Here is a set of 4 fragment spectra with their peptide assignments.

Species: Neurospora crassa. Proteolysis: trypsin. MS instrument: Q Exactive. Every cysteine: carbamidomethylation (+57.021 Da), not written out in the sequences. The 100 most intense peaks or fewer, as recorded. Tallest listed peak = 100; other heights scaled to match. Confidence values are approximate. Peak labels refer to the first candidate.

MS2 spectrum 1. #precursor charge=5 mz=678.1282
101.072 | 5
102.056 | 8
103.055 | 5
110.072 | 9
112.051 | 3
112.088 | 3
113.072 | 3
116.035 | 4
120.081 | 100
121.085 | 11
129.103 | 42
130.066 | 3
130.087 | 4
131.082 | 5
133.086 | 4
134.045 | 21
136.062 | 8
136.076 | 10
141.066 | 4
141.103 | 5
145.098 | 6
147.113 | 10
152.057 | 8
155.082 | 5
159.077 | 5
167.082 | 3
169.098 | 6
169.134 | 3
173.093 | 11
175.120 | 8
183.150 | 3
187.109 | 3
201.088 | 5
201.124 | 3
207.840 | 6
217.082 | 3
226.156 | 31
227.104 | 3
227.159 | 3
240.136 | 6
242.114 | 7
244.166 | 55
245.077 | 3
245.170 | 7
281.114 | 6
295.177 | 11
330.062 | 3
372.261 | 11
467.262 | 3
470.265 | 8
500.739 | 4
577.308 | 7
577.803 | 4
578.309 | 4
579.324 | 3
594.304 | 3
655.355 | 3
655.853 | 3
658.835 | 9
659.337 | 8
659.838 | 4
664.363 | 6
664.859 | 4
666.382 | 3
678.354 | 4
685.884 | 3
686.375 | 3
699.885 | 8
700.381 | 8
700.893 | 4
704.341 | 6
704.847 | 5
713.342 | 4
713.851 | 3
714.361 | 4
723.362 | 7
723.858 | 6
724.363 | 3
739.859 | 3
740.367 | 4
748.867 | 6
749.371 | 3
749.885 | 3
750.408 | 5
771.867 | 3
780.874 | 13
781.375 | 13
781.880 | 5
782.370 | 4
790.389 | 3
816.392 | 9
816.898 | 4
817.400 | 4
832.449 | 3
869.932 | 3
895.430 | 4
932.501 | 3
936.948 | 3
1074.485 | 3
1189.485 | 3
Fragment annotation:
mz,ion
147.113,y1 +K
244.166,y2 +P
372.261,y3 +K
577.308,y9(2+)
658.835,y10(2+) +Y
723.362,y11(2+) +E
780.874,y12(2+) +D
816.392,y13(2+) +A
895.430,y15(2+) +GT
173.093,b2 +TA
713.342,b14(2+)
748.867,b15(2+) +A
129.103,y1-H2O
130.087,y1-NH3
226.156,y2-H2O
470.265,y4-NH3
714.361,y11-H2O(2+)
771.867,y12-H2O(2+)
936.948,y16-H2O(2+)
155.082,b2-H2O
242.114,b3-H3PO4
467.262,b5-H3PO4
664.363,b14-H3PO4(2+)
704.341,b14-H2O(2+)
699.885,b15-H3PO4(2+)
739.859,b15-H2O(2+)
750.408,b16-H3PO4(2+)
790.389,b16-H2O(2+)
145.098,a2
102.056,imm. E
112.088,imm. R-NH3
136.076,imm. Y
227.159,y2-H2O M+1
245.170,y2 M+1
659.337,y10(2+) M+1
659.838,y10(2+) M+2
664.859,b14-H3PO4(2+) M+1
700.381,b15-H3PO4(2+) M+1
704.847,b14-H2O(2+) M+1
723.858,y11(2+) M+1
724.363,y11(2+) M+2
740.367,b15-H2O(2+) M+1
749.371,b15(2+) M+1
781.375,y12(2+) M+1
781.880,y12(2+) M+2
816.898,y13(2+) M+1
817.400,y13(2+) M+2
Leading candidate: TAS(ph)PKPAPPRPASSATGTADEYSYRPYDKPK, 0.90
Elemental formula: C146H225N40O51P | Monoisotopic mass: 3385.5980 Da

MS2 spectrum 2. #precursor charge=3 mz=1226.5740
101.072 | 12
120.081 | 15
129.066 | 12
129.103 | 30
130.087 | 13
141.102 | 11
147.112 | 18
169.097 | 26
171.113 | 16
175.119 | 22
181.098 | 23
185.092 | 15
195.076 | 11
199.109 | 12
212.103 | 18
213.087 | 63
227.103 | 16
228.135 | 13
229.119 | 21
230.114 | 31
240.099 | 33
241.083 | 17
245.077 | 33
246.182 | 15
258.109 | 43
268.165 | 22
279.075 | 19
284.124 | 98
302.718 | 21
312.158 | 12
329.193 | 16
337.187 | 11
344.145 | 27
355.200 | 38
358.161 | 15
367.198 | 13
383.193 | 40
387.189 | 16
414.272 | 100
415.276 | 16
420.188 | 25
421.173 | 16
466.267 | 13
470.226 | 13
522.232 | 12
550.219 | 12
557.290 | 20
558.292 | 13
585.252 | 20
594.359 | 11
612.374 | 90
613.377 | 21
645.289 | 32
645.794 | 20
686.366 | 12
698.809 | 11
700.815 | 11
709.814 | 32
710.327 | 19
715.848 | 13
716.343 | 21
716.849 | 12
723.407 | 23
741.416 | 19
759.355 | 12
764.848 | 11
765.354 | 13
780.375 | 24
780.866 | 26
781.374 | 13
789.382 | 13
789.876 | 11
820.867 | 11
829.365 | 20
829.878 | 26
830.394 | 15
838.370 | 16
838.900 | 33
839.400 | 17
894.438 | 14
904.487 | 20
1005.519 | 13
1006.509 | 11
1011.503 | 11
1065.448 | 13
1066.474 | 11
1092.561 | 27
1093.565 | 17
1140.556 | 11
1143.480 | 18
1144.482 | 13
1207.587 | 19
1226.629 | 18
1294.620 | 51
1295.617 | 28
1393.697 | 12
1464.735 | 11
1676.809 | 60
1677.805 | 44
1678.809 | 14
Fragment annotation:
mz,ion
147.112,y1 +K
246.182,y2 +V
414.272,y4 +PA
612.374,y6 +PT
741.416,y7 +E
904.487,y8 +Y
1005.519,y9 +T
1092.561,y10 +S
1207.587,y11 +D
1294.620,y12 +S
1393.697,y13 +V
1464.735,y14 +A
1676.809,y16 +PD
838.900,y16(2+)
258.109,b2 +QE
838.370,b14(2+)
129.103,y1-H2O
130.087,y1-NH3
594.359,y6-H2O
723.407,y7-H2O
830.394,y16-NH3(2+)
240.099,b2-H2O
241.083,b2-NH3
1143.480,b9-NH3
789.382,b14-H3PO4(2+)
829.365,b14-H2O(2+)
101.072,a1
230.114,a2
228.135,int VAG
268.165,int PAV
284.124,int PDA
312.158,int VPD
344.145,int DEV
358.161,int IDE
367.198,int PTPA
383.193,int VPDA
387.189,int GTID
466.267,int PTPAV
470.226,int PDAVS
585.252,int PDAVSD
415.276,y4 M+1
613.377,y6 M+1
839.400,y16(2+) M+1
1093.565,y10 M+1
1144.482,b9-NH3 M+1
1295.617,y12 M+1
1677.805,y16 M+1
1678.809,y16 M+2
Leading candidate: QEPT(ph)PERELGTIDEVAGVPDAVSDSTYEPTPAVK, 0.85 / QEPTPERELGT(ph)IDEVAGVPDAVSDSTYEPTPAVK, 0.05
Elemental formula: C155H246N39O62P | Monoisotopic mass: 3676.7033 Da

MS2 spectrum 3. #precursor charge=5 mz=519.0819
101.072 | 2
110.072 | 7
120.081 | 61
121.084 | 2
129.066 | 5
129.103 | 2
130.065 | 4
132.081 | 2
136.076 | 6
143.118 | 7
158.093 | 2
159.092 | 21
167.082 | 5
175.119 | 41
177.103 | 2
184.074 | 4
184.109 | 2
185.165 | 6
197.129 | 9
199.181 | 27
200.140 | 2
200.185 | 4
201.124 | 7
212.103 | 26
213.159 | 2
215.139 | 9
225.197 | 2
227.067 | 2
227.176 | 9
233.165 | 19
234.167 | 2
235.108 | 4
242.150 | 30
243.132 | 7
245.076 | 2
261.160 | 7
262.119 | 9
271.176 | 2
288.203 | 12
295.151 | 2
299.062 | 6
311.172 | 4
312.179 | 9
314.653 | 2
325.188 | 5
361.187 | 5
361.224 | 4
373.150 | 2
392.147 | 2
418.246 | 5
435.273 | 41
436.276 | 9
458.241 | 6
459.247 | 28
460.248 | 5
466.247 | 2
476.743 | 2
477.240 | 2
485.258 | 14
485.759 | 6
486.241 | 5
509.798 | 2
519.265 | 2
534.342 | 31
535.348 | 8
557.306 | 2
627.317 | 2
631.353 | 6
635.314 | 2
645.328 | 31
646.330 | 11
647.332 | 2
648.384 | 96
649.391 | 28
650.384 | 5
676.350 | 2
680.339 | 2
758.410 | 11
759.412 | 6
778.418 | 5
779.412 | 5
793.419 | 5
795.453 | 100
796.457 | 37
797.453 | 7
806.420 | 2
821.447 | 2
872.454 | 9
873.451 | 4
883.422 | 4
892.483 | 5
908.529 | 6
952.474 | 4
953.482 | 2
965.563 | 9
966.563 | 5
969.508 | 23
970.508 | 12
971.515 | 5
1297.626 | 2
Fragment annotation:
mz,ion
175.119,y1 +R
312.179,y2 +H
459.247,y3 +F
645.328,y4 +W
758.410,y5 +I
872.454,y6 +N
969.508,y7 +P
485.258,y7(2+)
227.176,b2 +IL
806.420,b20(3+)
158.093,y1-NH3
295.151,y2-NH3
627.317,y4-H2O
314.653,y4-NH3(2+)
952.474,y7-NH3
476.743,y7-NH3(2+)
199.181,a2
311.172,int VPN
325.188,int PNI
392.147,int EDF
110.072,imm. H
120.081,imm. F
159.092,imm. W
121.084,imm. F M+1
200.185,a2 M+1
460.248,y3 M+1
477.240,y7-NH3(2+) M+1
485.759,y7(2+) M+1
646.330,y4 M+1
647.332,y4 M+2
759.412,y5 M+1
873.451,y6 M+1
953.482,y7-NH3 M+1
970.508,y7 M+1
971.515,y7 M+2
Leading candidate: ILEDFIAHDKDILVPNIWFHR, 0.99
Elemental formula: C123H183N31O31 | Monoisotopic mass: 2590.3696 Da

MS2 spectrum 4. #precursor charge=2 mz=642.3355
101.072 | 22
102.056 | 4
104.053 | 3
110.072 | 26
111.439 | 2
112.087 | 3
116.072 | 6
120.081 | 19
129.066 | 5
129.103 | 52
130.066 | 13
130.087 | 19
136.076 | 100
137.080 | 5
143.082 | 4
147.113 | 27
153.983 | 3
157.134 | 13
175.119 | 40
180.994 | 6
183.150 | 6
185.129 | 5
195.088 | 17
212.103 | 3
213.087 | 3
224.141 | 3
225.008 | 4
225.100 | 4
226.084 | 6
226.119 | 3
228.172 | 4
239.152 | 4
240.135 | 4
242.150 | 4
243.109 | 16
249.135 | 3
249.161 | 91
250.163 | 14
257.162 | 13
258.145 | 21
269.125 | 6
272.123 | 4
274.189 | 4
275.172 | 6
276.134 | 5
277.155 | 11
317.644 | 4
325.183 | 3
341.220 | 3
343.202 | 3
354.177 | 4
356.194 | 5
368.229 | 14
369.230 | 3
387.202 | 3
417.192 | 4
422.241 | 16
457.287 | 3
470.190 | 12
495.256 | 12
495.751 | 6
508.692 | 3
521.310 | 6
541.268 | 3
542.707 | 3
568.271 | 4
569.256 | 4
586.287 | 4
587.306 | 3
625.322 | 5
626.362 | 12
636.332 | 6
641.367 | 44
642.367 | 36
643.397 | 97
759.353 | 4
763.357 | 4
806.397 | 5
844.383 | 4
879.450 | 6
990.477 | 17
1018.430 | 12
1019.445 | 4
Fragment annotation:
mz,ion
147.113,y1 +K
275.172,y2 +Q
422.241,y3 +F
521.310,y4 +V
636.332,y5 +D
879.450,y7 +DK
277.155,b2 +YI
763.357,b6
129.103,y1-H2O
130.087,y1-NH3
257.162,y2-H2O
258.145,y2-NH3
495.256,y8-H2O(2+)
495.751,y8-NH3(2+)
387.202,b3-H2O
249.161,a2
242.150,int IQ
276.134,int FQ
101.072,imm. Q
120.081,imm. F
136.076,imm. Y
137.080,imm. Y M+1
250.163,a2 M+1
Leading candidate: YIQDKDVFQK, 0.99
Elemental formula: C59H90N14O18 | Monoisotopic mass: 1282.6558 Da